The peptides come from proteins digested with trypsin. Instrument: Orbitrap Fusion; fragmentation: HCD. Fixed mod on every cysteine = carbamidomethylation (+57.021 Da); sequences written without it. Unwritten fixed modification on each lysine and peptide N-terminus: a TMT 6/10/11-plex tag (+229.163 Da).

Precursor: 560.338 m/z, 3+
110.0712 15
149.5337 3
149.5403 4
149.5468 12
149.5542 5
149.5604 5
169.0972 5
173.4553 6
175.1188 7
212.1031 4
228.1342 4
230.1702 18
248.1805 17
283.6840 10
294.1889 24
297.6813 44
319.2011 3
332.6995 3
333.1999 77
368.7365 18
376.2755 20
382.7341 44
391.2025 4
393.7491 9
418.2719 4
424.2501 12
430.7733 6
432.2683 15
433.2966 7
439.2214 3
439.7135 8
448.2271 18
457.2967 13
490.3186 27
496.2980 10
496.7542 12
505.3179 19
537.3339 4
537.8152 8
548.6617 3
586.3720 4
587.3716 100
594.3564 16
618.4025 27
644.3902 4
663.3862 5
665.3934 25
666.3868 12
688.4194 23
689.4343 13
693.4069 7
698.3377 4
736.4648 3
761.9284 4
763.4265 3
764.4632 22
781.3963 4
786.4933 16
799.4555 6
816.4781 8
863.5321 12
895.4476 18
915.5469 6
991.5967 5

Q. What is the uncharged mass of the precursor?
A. 1677.992 Da = 3 × (m/z − 1.00728).

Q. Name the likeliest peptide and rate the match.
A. {"NLHAVVQTPGGK": "almost certain"}

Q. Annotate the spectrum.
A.
  376.2755 y1
  433.2966 y2
  490.3186 y3
  587.3716 y4
  294.1889 y4(2+)
  688.4194 y5
  816.4781 y6
  915.5469 y7
  457.2967 b2
  594.3564 b3
  297.6813 b3(2+)
  665.3934 b4
  333.1999 b4(2+)
  764.4632 b5
  382.7341 b5(2+)
  863.5321 b6
  432.2683 b6(2+)
  991.5967 b7
  496.2980 b7(2+)
  799.4555 y6-NH3
  537.8152 b8-H2O(2+)
  736.4648 a5
  212.1031 int PGG
  228.1342 int VQ
  110.0712 imm. H
  230.1702 intact tag

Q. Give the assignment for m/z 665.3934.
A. The ion at m/z 665.3934 is b4, corresponding to the first 4 residues (NLHA), charge 1+.

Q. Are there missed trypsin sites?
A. Count: 0.

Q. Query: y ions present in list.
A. y1, y2, y3, y4, y5, y6 and y7.